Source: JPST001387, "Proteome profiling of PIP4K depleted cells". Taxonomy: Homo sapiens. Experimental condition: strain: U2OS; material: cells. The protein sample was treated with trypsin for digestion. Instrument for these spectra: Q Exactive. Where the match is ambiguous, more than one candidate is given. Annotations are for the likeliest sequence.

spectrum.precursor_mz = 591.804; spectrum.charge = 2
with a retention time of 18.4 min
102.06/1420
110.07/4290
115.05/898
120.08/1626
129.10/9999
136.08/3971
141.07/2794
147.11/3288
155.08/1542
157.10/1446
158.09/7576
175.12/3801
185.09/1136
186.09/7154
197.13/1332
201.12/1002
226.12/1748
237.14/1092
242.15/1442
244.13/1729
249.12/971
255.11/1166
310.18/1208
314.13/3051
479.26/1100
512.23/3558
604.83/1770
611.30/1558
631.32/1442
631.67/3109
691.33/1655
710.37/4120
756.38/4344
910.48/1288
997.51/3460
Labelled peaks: 136.08 immonium Y | 158.09 a_2 | 186.09 b_2 | 255.11 b_3-H2O | 310.18 y_2 | 512.23 y_4 | 611.30 y_5 | 710.37 y_6 | 910.48 y_8 | 997.51 y_9
Suggested sequence: NASTVVVSDKY (0.99)
Modifications: none
Elemental formula: C51H83N13O19
Theoretical neutral mass: 1181.5928 Da
Share of listed intensity explained: 38%
Cleavages seen: 6 of 10
Cleavage: one end was not made by the enzyme